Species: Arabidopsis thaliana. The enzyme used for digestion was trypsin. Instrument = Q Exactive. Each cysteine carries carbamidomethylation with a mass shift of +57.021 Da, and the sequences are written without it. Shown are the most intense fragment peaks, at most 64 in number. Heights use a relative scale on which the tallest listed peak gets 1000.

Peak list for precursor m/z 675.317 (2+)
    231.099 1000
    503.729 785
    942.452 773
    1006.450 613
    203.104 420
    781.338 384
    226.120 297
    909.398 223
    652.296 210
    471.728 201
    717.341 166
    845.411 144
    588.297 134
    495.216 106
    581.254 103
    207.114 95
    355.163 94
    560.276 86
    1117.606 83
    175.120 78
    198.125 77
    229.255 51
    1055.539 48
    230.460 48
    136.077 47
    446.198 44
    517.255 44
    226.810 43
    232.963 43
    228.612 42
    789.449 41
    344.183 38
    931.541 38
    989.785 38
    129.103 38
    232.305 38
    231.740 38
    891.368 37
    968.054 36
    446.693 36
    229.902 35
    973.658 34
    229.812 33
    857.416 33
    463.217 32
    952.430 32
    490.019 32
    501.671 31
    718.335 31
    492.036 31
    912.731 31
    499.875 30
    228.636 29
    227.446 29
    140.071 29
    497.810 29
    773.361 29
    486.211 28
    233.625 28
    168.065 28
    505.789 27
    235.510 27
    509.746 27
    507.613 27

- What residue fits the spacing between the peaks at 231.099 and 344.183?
  The gap amounts to 113.084; the matching residue is leucine or isoleucine (L/I) at residue mass 113.084.

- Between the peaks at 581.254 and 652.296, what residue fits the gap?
  The separation is 71.042, consistent with alanine (A) at residue mass 71.037.

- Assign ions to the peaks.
  175.120 [y1]; 581.254 [y4]; 652.296 [y5]; 781.338 [y6]; 909.398 [y7]; 1006.450 [y8]; 503.729 [y8^2+]; 560.276 [y9^2+]; 231.099 [b2]; 344.183 [b3]; 517.255 [y4-64]; 588.297 [y5-64]; 717.341 [y6-64]; 446.198 [y7-18^2+]; 446.693 [y7-17^2+]; 942.452 [y8-64]; 471.728 [y8-64^2+]; 495.216 [y8-17^2+]; 1055.539 [y9-64]; 203.104 [a2]; 198.125 [internal PQ-28]; 226.120 [internal PQ]; 355.163 [internal PQE]

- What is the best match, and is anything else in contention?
  1) TELPQEACM(+15.99)VR - 99%

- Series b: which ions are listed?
  b2 and b3.

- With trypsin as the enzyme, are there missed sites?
  None were missed.